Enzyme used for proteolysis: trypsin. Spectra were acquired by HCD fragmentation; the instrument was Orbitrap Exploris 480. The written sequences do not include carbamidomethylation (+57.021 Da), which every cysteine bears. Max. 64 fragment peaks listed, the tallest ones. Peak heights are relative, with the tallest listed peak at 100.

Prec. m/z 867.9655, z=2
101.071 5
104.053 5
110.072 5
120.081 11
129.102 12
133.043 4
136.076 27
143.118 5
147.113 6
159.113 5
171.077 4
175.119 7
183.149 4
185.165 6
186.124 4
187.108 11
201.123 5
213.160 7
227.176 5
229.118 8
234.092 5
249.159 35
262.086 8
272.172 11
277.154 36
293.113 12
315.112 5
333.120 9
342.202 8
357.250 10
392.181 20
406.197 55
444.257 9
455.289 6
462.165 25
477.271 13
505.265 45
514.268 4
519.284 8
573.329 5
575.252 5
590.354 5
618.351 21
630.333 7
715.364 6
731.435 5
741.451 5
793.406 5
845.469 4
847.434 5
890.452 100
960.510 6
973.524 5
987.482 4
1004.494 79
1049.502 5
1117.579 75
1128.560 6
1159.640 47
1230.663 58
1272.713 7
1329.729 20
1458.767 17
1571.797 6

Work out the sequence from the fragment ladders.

The 2+ precursor ion, m/z 867.9655, has neutral mass 1733.916 Da.

The y series goes from the C-terminus, and its starting value is water plus a proton (19.018):
y1 175.119: +156.101 = R
y2 272.172: +97.053 = P
y4 444.257: +172.085 = a gap (could be A + T, in either order)
y5 630.333: +186.076 = W
y6 793.406: +163.073 = Y
y7 890.452: +97.046 = P
y8 1004.494: +114.042 = N
y9 1117.579: +113.085 = L/I
y10 1230.663: +113.084 = L/I
y11 1329.729: +99.066 = V
y12 1458.767: +129.038 = E
Last y ion to whole peptide (MH+): 276.16 = a gap (could be L/I + Y, in either order)

b series | from N-terminus | start H+ (1.007):
b2 277.154: +276.147 = a gap (could be L/I + Y, in either order)
b3 406.197: +129.043 = E
b4 505.265: +99.068 = V
b5 618.351: +113.086 = L/I
b6 731.435: +113.084 = L/I
b7 845.469: +114.034 = N

Result: <276.147>EVLLNPYW<172.085>PR, incomplete where a mass is shown. Read L as L or I.

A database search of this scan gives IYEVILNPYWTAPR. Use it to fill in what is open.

IY weighs 276.147, for the gap of 276.147.
TA weighs 172.085, for the gap of 172.085.
Its calculated mass is 1733.914 Da, and the precursor gives 1733.916.

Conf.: 99%
Peak assignments:
136.08,imm(Y)
175.12,y1
185.17,int(VI-28)
201.12,int(EV-28)
213.16,int(VI)
227.18,int(IL)
229.12,int(EV)
249.16,a2
272.17,y2
277.15,b2
293.11,int(YE)
342.20,int(EVI)
392.18,int(YEV)
406.20,b3
444.26,y4
455.29,int(EVIL)
477.27,a4
505.27,b4
590.35,a5
618.35,b5
630.33,y5
731.44,b6
793.41,y6
845.47,b7
890.45,y7
1004.49,y8
1117.58,y9
1230.66,y10
1329.73,y11
1458.77,y12